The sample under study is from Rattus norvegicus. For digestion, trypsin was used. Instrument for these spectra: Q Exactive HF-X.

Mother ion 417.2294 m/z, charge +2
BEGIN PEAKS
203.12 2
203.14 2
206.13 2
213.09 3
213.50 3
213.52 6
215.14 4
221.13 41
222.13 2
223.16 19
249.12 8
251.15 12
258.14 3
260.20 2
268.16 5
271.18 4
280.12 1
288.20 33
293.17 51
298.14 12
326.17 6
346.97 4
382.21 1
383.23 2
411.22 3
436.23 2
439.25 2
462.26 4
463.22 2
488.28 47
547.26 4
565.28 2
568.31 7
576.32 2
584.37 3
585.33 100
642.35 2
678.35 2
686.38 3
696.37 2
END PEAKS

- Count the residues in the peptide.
  Residue count: 7.

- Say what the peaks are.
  {"585.33": "y5", "293.17": "y5(2+)", "488.28": "y4", "221.13": "a2", "288.20": "y2", "298.14": "internal-PAE", "249.12": "b2", "568.31": "y5-17", "271.18": "y2-17", "411.22": "internal-PAEL", "686.38": "y6"}

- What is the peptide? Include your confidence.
  FTPAELR
Assignment confidence: probable

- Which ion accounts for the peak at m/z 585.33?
  m/z 585.33, ion y5, the last 5 residues (PAELR), charge 1+.

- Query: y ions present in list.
  y2, y4, y5 and y6.